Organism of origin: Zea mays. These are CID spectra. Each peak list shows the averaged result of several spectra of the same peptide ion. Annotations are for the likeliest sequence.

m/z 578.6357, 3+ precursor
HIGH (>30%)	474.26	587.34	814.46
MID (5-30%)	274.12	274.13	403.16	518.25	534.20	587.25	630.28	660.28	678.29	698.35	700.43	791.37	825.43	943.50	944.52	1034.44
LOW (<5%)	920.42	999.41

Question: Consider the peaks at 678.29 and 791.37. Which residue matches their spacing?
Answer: The observed gap, 113.08, agrees with the residue mass of leucine or isoleucine (L/I), 113.08.

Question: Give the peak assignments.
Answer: 474.26 y4, 587.34 y5 +I, 700.43 y6 +L, 814.46 y7 +N, 943.50 y8 +E, 274.13 b3 +SSV, 518.25 b5 +IM, 678.29 b6 +C[Carbamidomethyl], 791.37 b7 +L, 920.42 b8 +E, 1034.44 b9 +N, 660.28 b6-H2O, 274.12 internal C[Carbamidomethyl]L, 403.16 internal C[Carbamidomethyl]LE, 534.20 internal MC[Carbamidomethyl]LE, 944.52 y8 M+1

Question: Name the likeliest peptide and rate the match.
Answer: SSVIMC[Carbamidomethyl]LENLIGLER (0.99)

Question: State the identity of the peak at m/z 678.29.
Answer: The signal at m/z 678.29 corresponds to b6, namely the first 6 residues (SSVIMC), charge 1+.

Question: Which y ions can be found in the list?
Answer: y4, y5, y6, y7 and y8.